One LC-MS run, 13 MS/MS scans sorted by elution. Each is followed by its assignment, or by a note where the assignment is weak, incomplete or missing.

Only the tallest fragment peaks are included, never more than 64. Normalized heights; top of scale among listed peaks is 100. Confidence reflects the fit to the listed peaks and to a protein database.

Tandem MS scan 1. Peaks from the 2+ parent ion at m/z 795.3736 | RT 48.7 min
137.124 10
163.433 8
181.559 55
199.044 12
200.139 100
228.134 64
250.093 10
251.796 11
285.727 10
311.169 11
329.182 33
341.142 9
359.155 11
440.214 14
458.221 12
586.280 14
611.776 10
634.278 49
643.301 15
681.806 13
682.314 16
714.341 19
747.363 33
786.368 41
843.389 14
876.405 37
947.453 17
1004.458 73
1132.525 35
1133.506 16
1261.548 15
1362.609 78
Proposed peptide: VVGNDTGAYKC[+57.0215]SYR (0.60)
Observed mass: 1588.733 Da
Fragment assignments: 876.41 (y6); 1004.46 (y8); 586.28 (b6); 643.30 (b7); 714.34 (b8); 786.37 (precursor-H2O^2)

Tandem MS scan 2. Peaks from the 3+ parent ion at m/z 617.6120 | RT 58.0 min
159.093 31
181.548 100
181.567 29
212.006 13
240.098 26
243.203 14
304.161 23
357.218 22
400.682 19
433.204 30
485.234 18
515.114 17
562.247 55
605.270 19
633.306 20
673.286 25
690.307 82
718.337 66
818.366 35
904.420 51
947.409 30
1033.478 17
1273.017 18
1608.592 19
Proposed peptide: VKDM[+15.9949]DLWEQQEEER (0.99)
Modifications: oxidation on M4
Error: -0.6 ppm
Organism: Mus musculus
Observed mass: 1849.814 Da
Residues the ladder does not order: V1-D5, E13-R14
Fragment assignments: 304.16 (y2); 433.20 (y3); 562.25 (y4); 690.31 (y5); 818.37 (y6); 947.41 (y7); 605.27 (b5); 718.34 (b6); 904.42 (b7); 1033.48 (b8); 673.29 (y5-NH3); 400.68 (y6-H2O^2); 159.09 (imm W)

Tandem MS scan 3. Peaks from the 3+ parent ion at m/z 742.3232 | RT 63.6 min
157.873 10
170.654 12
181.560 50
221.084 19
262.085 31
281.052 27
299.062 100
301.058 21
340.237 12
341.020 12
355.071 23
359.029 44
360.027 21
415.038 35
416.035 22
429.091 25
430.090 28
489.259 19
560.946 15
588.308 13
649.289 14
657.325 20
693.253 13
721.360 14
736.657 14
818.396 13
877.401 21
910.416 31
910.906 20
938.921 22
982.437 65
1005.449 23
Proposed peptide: TC[+57.0215]SGPSNKDC[+57.0215]IQC[+57.0215]EVGWAR (0.90)
Modifications: carbamidomethylation on C2, carbamidomethylation on C10 and carbamidomethylation on C13
Error: +0.8 ppm
Organism: Mus musculus
Observed mass: 2223.948 Da
Residues the ladder does not order: T1-C2, P5-I11, C13-V15, G16-R19
Fragment assignments: 489.26 (y4); 877.40 (y7); 1005.45 (y8); 910.42 (y15^2); 938.92 (y16^2); 982.44 (y17^2); 262.09 (b2); 736.66 (precursor-NH3^3)

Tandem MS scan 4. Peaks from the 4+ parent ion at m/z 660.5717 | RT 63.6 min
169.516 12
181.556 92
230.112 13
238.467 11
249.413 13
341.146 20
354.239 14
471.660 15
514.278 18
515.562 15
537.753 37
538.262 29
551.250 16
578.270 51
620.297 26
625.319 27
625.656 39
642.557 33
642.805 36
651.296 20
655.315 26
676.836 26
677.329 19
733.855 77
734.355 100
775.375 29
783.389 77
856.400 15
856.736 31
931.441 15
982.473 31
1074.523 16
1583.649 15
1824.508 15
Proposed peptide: ARPPSEHSTEFLNVPDQGVAGM[+15.9949]QR (0.90)
Modifications: oxidation on M22
Error: +0.7 ppm
Organism: Mus musculus
Observed mass: 2638.258 Da
Residues the ladder does not order: R2-H7, S8-F11, P15-Q17, A20-R24
Fragment assignments: 578.27 (y5); 677.33 (y6); 734.36 (y7); 537.75 (y10^2); 856.74 (y23^3); 775.38 (b7); 620.30 (b11^2); 676.84 (b12^2); 733.86 (b13^2); 783.39 (b14^2); 341.15 (int PDQ)

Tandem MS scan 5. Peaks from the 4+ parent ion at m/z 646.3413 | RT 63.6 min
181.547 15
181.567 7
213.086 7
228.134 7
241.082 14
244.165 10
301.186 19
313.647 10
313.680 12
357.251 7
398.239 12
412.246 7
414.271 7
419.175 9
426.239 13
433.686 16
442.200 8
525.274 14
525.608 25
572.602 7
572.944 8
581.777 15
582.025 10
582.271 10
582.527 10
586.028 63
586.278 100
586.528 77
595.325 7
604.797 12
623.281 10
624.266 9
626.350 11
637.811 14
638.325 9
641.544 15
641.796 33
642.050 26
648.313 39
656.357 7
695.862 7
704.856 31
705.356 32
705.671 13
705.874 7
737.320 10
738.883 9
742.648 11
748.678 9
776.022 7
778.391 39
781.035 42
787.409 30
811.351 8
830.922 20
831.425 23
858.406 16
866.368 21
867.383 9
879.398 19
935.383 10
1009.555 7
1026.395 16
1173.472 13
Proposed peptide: AADRLPNLASPSAEGPPRPSPGTAPR (0.60)
Observed mass: 2581.336 Da
Fragment assignments: 595.33 (y12^2); 738.88 (y15^2); 787.41 (y16^2); 525.27 (y16^3); 830.92 (y17^2); 426.24 (b8^2); 1009.56 (b10); 525.61 (y16^3 13C); 831.43 (y17^2 13C)

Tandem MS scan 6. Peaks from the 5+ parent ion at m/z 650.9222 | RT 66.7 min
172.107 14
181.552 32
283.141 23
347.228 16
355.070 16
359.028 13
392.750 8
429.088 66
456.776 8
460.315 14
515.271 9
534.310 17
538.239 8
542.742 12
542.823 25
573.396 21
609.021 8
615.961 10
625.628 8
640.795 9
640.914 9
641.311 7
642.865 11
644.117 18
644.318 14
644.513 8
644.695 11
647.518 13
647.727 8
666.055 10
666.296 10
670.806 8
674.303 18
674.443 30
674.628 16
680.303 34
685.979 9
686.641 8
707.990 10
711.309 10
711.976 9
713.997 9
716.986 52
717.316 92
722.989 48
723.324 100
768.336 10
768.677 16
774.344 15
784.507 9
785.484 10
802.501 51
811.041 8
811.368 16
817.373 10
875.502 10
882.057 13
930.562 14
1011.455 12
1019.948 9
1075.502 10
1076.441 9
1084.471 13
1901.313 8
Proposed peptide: QLQDQDKDKEDDGGHSLEQPGQQTLISLK (0.90)
Modifications: none
Error: -0.1 ppm
Organism: Mus musculus
Observed mass: 3249.575 Da
Residues the ladder does not order: Q1-E18, P20-G21, S27-K29
Fragment assignments: 347.23 (y3); 460.32 (y4); 573.40 (y5); 674.44 (y6); 802.50 (y7); 930.56 (y8); 542.82 (y10^2); 1019.95 (b18^2); 680.30 (b18^3); 722.99 (b19^3); 774.34 (b21^3); 392.75 (y7-H2O^2); 456.78 (y8-H2O^2); 534.31 (y10-NH3^2); 647.52 (precursor-NH3^5); 283.14 (int QPG); 723.32 (b19^3 13C)

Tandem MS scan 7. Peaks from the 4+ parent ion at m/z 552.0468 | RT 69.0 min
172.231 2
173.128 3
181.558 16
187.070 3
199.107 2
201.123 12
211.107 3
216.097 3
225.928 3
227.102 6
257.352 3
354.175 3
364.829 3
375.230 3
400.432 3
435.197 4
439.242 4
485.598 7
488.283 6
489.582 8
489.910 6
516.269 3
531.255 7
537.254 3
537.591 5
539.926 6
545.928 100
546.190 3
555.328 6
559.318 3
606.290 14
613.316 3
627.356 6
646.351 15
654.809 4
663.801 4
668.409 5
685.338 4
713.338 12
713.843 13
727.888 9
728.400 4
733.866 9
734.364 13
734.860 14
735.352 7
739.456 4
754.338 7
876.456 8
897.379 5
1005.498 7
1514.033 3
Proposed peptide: KLQQGIAPSGPAGELKFEPHT (0.90)
Modifications: none
Error: -0.4 ppm
Organism: Mus musculus
Observed mass: 2204.158 Da
Residues the ladder does not order: K1-G5, S9-G10, P11-E18, P19-T21
Fragment assignments: 354.18 (y3); 613.32 (y11^2); 685.34 (y13^2); 733.87 (y14^2); 489.58 (y14^3); 555.33 (b5); 668.41 (b6); 739.46 (b7); 734.36 (y14^2 13C); 734.86 (y14^2 13C2)

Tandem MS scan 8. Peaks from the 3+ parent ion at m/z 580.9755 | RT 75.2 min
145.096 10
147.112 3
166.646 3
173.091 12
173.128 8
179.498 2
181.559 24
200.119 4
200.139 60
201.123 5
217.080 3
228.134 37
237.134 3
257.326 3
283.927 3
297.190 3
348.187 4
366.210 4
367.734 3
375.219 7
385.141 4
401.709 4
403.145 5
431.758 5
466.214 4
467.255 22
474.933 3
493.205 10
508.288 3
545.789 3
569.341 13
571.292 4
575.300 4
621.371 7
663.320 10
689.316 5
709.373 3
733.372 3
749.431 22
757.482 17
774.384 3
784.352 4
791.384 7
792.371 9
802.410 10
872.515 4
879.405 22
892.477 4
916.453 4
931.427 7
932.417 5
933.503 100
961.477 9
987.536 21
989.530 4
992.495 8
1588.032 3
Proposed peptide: VHGLTLQISEDSLSNK (0.99)
Modifications: none
Error: -0.4 ppm
Organism: Mus musculus
Observed mass: 1739.905 Da
Residues the ladder does not order: V1-H2, G3-T5, E10-L13, S14-N15
Fragment assignments: 147.11 (y1); 348.19 (y3); 792.37 (y7); 879.41 (y8); 992.50 (y9); 237.13 (b2); 508.29 (b5); 621.37 (b6); 749.43 (b7); 375.22 (b7^2); 431.76 (b8^2); 366.21 (b7-H2O^2); 575.30 (precursor-NH3^3)

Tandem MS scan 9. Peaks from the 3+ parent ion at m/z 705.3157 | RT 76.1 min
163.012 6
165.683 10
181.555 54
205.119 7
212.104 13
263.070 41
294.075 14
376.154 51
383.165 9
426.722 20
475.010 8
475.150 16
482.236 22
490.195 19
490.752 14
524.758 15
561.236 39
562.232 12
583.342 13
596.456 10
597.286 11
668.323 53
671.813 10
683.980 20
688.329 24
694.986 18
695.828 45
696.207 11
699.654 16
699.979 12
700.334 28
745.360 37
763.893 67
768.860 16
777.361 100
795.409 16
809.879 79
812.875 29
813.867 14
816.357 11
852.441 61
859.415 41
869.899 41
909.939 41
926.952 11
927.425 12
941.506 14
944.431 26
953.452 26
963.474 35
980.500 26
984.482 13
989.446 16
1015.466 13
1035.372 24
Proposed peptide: M[+15.9949]DINAPDM[+15.9949]DVQGPDWHLK (0.99)
Modifications: oxidation on M1 and oxidation on M8
Error: +0.4 ppm
Organism: Mus musculus
Observed mass: 2112.925 Da
Residues the ladder does not order: M1-D2, P6-D9, P13-D14, W15-K18
Fragment assignments: 583.34 (y4); 795.41 (y6); 852.44 (y7); 426.72 (y7^2); 980.50 (y8); 490.75 (y8^2); 777.36 (y13^2); 812.88 (y14^2); 869.90 (y15^2); 263.07 (b2); 376.15 (b3); 490.20 (b4); 561.24 (b5); 1035.37 (b9); 963.47 (y8-NH3); 482.24 (y8-NH3^2); 745.36 (y13-CH4SO^2); 683.98 (precursor-CH4SO^3); 699.65 (precursor-NH3^3); 475.15 (int PDM[+15.9949]D)

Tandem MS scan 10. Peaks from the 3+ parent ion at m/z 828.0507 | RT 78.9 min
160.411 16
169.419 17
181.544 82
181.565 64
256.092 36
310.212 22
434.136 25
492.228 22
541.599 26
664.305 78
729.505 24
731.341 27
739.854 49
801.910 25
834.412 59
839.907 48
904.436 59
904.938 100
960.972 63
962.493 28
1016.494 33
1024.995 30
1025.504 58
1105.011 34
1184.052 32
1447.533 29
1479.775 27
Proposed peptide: DSAC[+57.0215]QLESLKLENC[+57.0215]GITAANC[+57.0215]K (0.90)
Modifications: carbamidomethylation on C4, carbamidomethylation on C14 and carbamidomethylation on C21
Error: +0.2 ppm
Organism: Mus musculus
Observed mass: 2481.130 Da
Residues the ladder does not order: S2-A3, S8-L9, K10-C14, G15-I16, T17-A18, A19-K22
Fragment assignments: 492.23 (y4); 664.31 (y6); 834.41 (y8); 739.85 (y13^2); 839.91 (y15^2); 904.44 (y16^2); 960.97 (y17^2); 1025.00 (y18^2); 1105.01 (y19^2); 1184.05 (y21^2); 434.14 (b4); 731.34 (y13-NH3^2); 1016.49 (y18-NH3^2); 256.09 (b3-H2O); 904.94 (y16^2 13C); 1025.50 (y18^2 13C)

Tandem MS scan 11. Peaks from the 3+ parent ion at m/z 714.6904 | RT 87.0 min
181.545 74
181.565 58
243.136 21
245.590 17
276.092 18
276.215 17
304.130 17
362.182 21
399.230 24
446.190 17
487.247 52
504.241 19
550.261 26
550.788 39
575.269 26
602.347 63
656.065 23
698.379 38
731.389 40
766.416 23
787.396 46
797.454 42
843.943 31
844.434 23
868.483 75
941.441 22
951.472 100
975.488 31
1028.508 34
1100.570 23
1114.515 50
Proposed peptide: IRADIEVAC[+57.0215]YGYEGIDAVK (0.90)
Modifications: carbamidomethylation on C9
Error: +1.4 ppm
Organism: Mus musculus
Observed mass: 2141.049 Da
Residues the ladder does not order: I1-E6, G11-Y12, G14-K19
Fragment assignments: 602.35 (y6); 731.39 (y7); 951.47 (y9); 698.38 (b6); 797.45 (b7); 399.23 (b7^2); 868.48 (b8); 1028.51 (b9)

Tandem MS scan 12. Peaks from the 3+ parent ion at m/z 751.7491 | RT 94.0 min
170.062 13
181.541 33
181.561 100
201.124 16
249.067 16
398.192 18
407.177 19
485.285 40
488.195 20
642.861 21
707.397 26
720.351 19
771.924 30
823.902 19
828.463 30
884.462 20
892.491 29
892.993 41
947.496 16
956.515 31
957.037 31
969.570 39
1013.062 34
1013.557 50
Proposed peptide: EVLQQLETQKSPEELAALVK (0.90)
Modifications: none
Error: -0.4 ppm
Organism: Mus musculus
Observed mass: 2252.225 Da
Residues the ladder does not order: E1-V2, T8-S11, P12-K20
Fragment assignments: 969.57 (y9); 485.29 (y9^2); 707.40 (y13^2); 771.92 (y14^2); 828.46 (y15^2); 892.49 (y16^2); 956.52 (y17^2); 1013.06 (y18^2); 201.12 (a2); 892.99 (y16^2 13C); 1013.56 (y18^2 13C)

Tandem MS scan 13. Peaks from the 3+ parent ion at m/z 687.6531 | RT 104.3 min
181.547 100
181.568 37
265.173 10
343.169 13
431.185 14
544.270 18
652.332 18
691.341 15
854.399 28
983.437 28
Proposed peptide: TAQEAYESVVEYFGENPK (0.60)
Observed mass: 2059.937 Da
Fragment assignments: 544.27 (y5); 691.34 (y6); 854.40 (y7); 983.44 (y8)

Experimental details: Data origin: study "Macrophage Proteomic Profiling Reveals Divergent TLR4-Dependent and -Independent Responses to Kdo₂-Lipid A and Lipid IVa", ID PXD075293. Derived from Mus musculus. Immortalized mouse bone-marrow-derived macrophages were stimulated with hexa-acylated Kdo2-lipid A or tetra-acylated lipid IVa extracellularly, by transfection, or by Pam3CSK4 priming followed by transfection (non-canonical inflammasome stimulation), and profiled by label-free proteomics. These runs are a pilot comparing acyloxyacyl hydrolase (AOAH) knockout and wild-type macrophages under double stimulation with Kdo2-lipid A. For digestion, trypsin was used. Acquisition: HCD on LTQ Orbitrap Elite.